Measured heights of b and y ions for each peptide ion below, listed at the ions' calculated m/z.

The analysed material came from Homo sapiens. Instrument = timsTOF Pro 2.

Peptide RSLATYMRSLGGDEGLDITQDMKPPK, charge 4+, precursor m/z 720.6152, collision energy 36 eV
pic 300.68 / 56.54 <y5++>
pic 341.22 / 55.13 <y3>
pic 422.22 / 53.27 <y7++>
pic 469.31 / 51.86 <y4>
pic 472.75 / 64.50 <y8++>
pic 529.29 / 61.23 <y9++>
pic 529.31 / 46.73 <b5>
pic 600.35 / 18.23 <y5>
pic 618.83 / 57.03 <b11++>
pic 647.34 / 51.86 <b12++>
pic 692.37 / 48.12 <b6>
pic 704.85 / 38.79 <b13++>
pic 715.38 / 42.53 <y6>
pic 769.38 / 18.23 <b14++>
pic 797.89 / 47.19 <b15++>
pic 843.44 / 55.62 <y7>
pic 854.43 / 19.63 <b16++>
pic 911.94 / 100.00 <b17++>
pic 944.49 / 9.81 <y8>
pic 968.48 / 37.38 <b18++>
pic 979.51 / 18.69 <b8>
pic 1019.01 / 34.11 <b19++>
pic 1057.57 / 27.10 <y9>
pic 1140.55 / 47.66 <b21++>
pic 1172.60 / 37.38 <y10>
pic 1206.07 / 53.27 <b22++>
pic 1262.11 / 44.85 <y23++>

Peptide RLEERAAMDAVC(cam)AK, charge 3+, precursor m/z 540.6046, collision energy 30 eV
pic 218.15 / 38.16 <y2>
pic 378.18 / 48.02 <y3>
pic 477.25 / 37.50 <y4>
pic 479.25 / 65.77 <b8++>
pic 528.28 / 78.27 <b4>
pic 536.76 / 61.87 <b9++>
pic 548.29 / 65.77 <y5>
pic 572.28 / 71.73 <b10++>
pic 611.29 / 100.00 <y11++>
pic 621.82 / 75.00 <b11++>
pic 675.81 / 81.59 <y12++>
pic 701.83 / 55.27 <b12++>
pic 732.35 / 80.27 <y13++>
pic 737.35 / 77.64 <b13++>
pic 755.42 / 66.46 <b6>
pic 865.39 / 62.50 <y8>

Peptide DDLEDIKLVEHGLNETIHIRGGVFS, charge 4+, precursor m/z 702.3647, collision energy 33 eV
pic 344.15 / 49.71 <b3>
pic 436.74 / 62.40 <y8++>
pic 473.19 / 32.74 <b4>
pic 493.28 / 100.00 <y9++>
pic 588.21 / 66.65 <b5>
pic 622.33 / 56.35 <y6>
pic 654.33 / 46.66 <b11++>
pic 665.35 / 63.62 <y12++>
pic 721.89 / 58.20 <y13++>
pic 735.41 / 43.04 <y7>
pic 750.40 / 59.38 <y14++>
pic 818.93 / 33.94 <y15++>
pic 860.92 / 70.31 <b15++>
pic 872.47 / 83.01 <y8>
pic 883.45 / 46.07 <y16++>
pic 985.56 / 17.58 <y9>
pic 989.53 / 60.01 <y18++>
pic 1036.52 / 56.98 <b18++>
pic 1041.55 / 19.40 <b9>
pic 1170.59 / 57.57 <b10>
pic 1499.80 / 14.55 <y14>

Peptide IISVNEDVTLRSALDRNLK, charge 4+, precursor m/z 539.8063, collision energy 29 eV
pic 374.24 / 33.81 <y3>
pic 527.32 / 47.34 <b5>
pic 536.81 / 85.01 <y9++>
pic 643.88 / 62.30 <y11++>
pic 645.37 / 26.56 <y5>
pic 693.41 / 65.23 <y12++>
pic 750.93 / 78.27 <y13++>
pic 758.45 / 45.41 <y6>
pic 815.45 / 50.24 <y14++>
pic 872.47 / 100.00 <y15++>
pic 891.99 / 50.73 <b16++>
pic 1385.82 / 4.83 <y12>

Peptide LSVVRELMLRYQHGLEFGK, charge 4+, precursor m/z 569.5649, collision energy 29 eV
pic 351.20 / 35.89 <y3>
pic 593.33 / 68.21 <y5>
pic 650.35 / 52.93 <y6>
pic 674.36 / 54.69 <y11++>
pic 680.89 / 99.41 <b11++>
pic 684.40 / 63.53 <b6>
pic 739.88 / 58.25 <y12++>
pic 744.92 / 100.00 <b12++>

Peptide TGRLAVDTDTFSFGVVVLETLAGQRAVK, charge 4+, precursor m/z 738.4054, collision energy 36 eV
pic 499.30 / 25.85 <b5>
pic 515.76 / 54.15 <b10++>
pic 598.37 / 41.46 <b6>
pic 632.81 / 47.80 <b12++>
pic 642.89 / 38.53 <y12++>
pic 658.40 / 53.66 <y6>
pic 692.42 / 100.00 <y13++>
pic 713.39 / 77.54 <b7>
pic 729.44 / 43.90 <y7>
pic 734.86 / 32.20 <b14++>
pic 741.95 / 42.43 <y14++>
pic 770.46 / 24.39 <y15++>
pic 814.44 / 100.00 <b8>
pic 833.93 / 24.88 <b16++>
pic 842.52 / 26.83 <y8>
pic 844.00 / 54.64 <y16++>
pic 883.46 / 14.15 <b17++>
pic 887.51 / 66.36 <y17++>
pic 929.47 / 54.15 <b9>
pic 943.57 / 38.04 <y9>
pic 961.05 / 38.53 <y18++>
pic 1011.57 / 11.71 <y19++>
pic 1030.52 / 44.38 <b10>
pic 1069.09 / 51.22 <y20++>
pic 1072.61 / 22.92 <y10>
pic 1119.61 / 57.57 <y21++>
pic 1177.58 / 46.34 <b11>
pic 1185.69 / 48.78 <y11>
pic 1239.65 / 4.88 <b24++>
pic 1264.62 / 24.88 <b12>
pic 1284.76 / 44.87 <y12>
pic 1383.83 / 36.60 <y13>
pic 1468.71 / 23.90 <b14>
pic 1666.84 / 27.81 <b16>

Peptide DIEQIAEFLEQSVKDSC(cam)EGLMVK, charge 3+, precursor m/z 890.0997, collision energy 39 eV
pic 358.16 / 23.84 <b3>
pic 486.22 / 46.58 <b4>
pic 583.78 / 32.59 <y10++>
pic 599.30 / 28.49 <b5>
pic 633.32 / 27.39 <y11++>
pic 670.34 / 28.76 <b6>
pic 676.37 / 26.86 <y6>
pic 676.83 / 13.43 <y12++>
pic 799.38 / 18.63 <b7>
pic 805.38 / 31.52 <y14++>
pic 861.92 / 26.03 <y15++>
pic 873.43 / 36.99 <b15++>
pic 923.43 / 18.63 <y8>
pic 935.46 / 52.88 <y16++>
pic 946.45 / 20.00 <b8>
pic 999.98 / 51.76 <y17++>
pic 1035.50 / 100.00 <y18++>
pic 1038.46 / 21.09 <y9>
pic 1059.54 / 31.52 <b9>
pic 1092.04 / 45.21 <y19++>
pic 1156.07 / 32.32 <y20++>
pic 1220.59 / 18.91 <y21++>
pic 1316.64 / 7.40 <b11>
pic 1352.65 / 15.89 <y12>

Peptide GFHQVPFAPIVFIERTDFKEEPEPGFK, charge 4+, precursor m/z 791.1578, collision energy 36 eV
pic 333.67 / 23.46 <b6++>
pic 342.16 / 63.13 <b3>
pic 442.72 / 58.11 <b8++>
pic 448.26 / 83.25 <y4>
pic 470.21 / 83.25 <b4>
pic 491.25 / 65.92 <b9++>
pic 530.77 / 89.40 <y9++>
pic 569.28 / 56.45 <b5>
pic 577.30 / 68.16 <y5>
pic 604.30 / 71.48 <y10++>
pic 666.34 / 60.89 <b6>
pic 674.35 / 55.86 <y6>
pic 790.39 / 82.67 <y13++>
pic 791.92 / 75.44 <b14++>
pic 803.39 / 44.14 <y7>
pic 813.40 / 37.43 <b7>
pic 854.91 / 72.61 <y14++>
pic 884.44 / 82.67 <b8>
pic 911.45 / 58.11 <y15++>
pic 932.44 / 35.21 <y8>
pic 978.01 / 58.64 <b17++>
pic 981.49 / 52.49 <b9>
pic 984.99 / 95.51 <y16++>
pic 1034.52 / 69.29 <y17++>
pic 1051.55 / 44.70 <b18++>
pic 1060.53 / 34.08 <y9>
pic 1091.06 / 100.00 <y18++>
pic 1094.58 / 64.79 <b10>
pic 1139.59 / 91.60 <y19++>
pic 1175.11 / 19.56 <y20++>
pic 1180.12 / 46.92 <b20++>
pic 1244.64 / 70.95 <b21++>
pic 1248.64 / 73.73 <y21++>
pic 1297.17 / 70.41 <y22++>

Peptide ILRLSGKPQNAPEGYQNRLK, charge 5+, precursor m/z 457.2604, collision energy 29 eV
pic 383.28 / 78.52 <b3>
pic 416.30 / 71.09 <y3>
pic 496.36 / 51.12 <b4>
pic 504.27 / 94.82 <y8++>
pic 530.34 / 85.94 <y4>
pic 552.79 / 7.41 <y9++>
pic 638.38 / 57.76 <b12++>
pic 640.41 / 63.72 <b6>
pic 658.40 / 100.00 <y5>
pic 731.41 / 72.61 <b14++>
pic 768.51 / 38.53 <b7>
pic 878.48 / 64.45 <y7>
pic 1104.58 / 31.10 <y9>

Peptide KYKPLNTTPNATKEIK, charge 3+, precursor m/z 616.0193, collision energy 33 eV
pic 260.20 / 78.66 <y2>
pic 292.17 / 63.96 <b2>
pic 389.24 / 32.35 <y3>
pic 423.25 / 86.77 <b7++>
pic 450.76 / 88.23 <y8++>
pic 473.77 / 100.00 <b8++>
pic 501.28 / 85.30 <y9++>
pic 551.81 / 69.87 <y10++>
pic 618.38 / 74.27 <y5>
pic 689.42 / 57.37 <y6>
pic 713.90 / 74.27 <y13++>
pic 793.93 / 53.66 <b14++>
pic 803.46 / 52.93 <y7>
pic 845.49 / 80.86 <b7>
pic 850.47 / 61.04 <b15++>
pic 859.48 / 69.14 <y15++>
pic 900.51 / 74.27 <y8>
pic 946.54 / 63.23 <b8>
pic 1001.56 / 50.00 <y9>
pic 1329.74 / 40.43 <y12>

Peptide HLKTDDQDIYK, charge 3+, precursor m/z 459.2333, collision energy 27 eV
pic 240.65 / 70.21 <b4++>
pic 310.18 / 50.98 <y2>
pic 355.68 / 84.08 <b6++>
pic 423.26 / 66.21 <y3>
pic 477.22 / 100.00 <b8++>
pic 563.27 / 78.12 <y9++>
pic 666.35 / 76.81 <y5>
pic 710.35 / 64.26 <b6>
pic 781.37 / 27.81 <y6>
pic 953.43 / 21.19 <b8>
pic 997.45 / 82.76 <y8>

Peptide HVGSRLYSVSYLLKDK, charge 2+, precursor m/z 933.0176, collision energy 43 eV
pic 390.23 / 24.85 <y3>
pic 537.29 / 62.11 <b5>
pic 616.40 / 100.00 <y5>
pic 813.44 / 42.02 <b7>
pic 1362.72 / 17.16 <b12>
pic 1475.80 / 38.45 <b13>

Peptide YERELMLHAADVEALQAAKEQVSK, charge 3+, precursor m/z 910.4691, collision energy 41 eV
pic 572.28 / 76.51 <b9++>
pic 586.84 / 100.00 <y11++>
pic 590.31 / 61.47 <y5>
pic 607.80 / 41.89 <b10++>
pic 665.32 / 52.49 <b11++>
pic 691.34 / 48.05 <b5>
pic 714.85 / 50.29 <b12++>
pic 718.41 / 49.17 <y6>
pic 789.45 / 45.24 <y7>
pic 814.89 / 62.01 <b14++>
pic 860.48 / 44.14 <y8>
pic 871.43 / 65.92 <b15++>
pic 935.46 / 46.92 <b16++>
pic 935.47 / 45.80 <b7>
pic 970.98 / 51.42 <b17++>
pic 988.54 / 42.46 <y9>
pic 1020.03 / 58.11 <y19++>
pic 1101.63 / 49.17 <y10>
pic 1135.07 / 77.10 <b20++>
pic 1199.10 / 48.61 <b21++>
pic 1248.63 / 47.49 <b22++>
pic 1292.15 / 25.71 <b23++>
pic 1329.63 / 48.61 <b11>

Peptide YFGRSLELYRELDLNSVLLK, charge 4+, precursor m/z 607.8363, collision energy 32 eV
pic 236.68 / 64.21 <y4++>
pic 311.14 / 66.65 <b2>
pic 373.28 / 53.71 <y3>
pic 427.21 / 100.00 <b7++>
pic 472.35 / 52.49 <y4>
pic 483.76 / 58.64 <b8++>
pic 559.38 / 53.71 <y5>
pic 565.29 / 51.22 <b9++>
pic 572.33 / 59.86 <y10++>
pic 611.29 / 27.78 <b5>
pic 650.39 / 74.71 <y11++>
pic 673.42 / 82.71 <y6>
pic 707.86 / 74.71 <b11++>
pic 731.92 / 73.44 <y12++>
pic 764.40 / 38.89 <b12++>
pic 786.51 / 41.97 <y7>
pic 788.46 / 61.72 <y13++>
pic 821.91 / 89.50 <b13++>
pic 853.42 / 14.20 <b7>
pic 878.46 / 70.36 <b14++>
pic 901.54 / 32.10 <y8>
pic 935.48 / 40.75 <b15++>
pic 966.50 / 16.05 <b8>
pic 978.99 / 66.06 <b16++>
pic 1028.53 / 41.36 <b17++>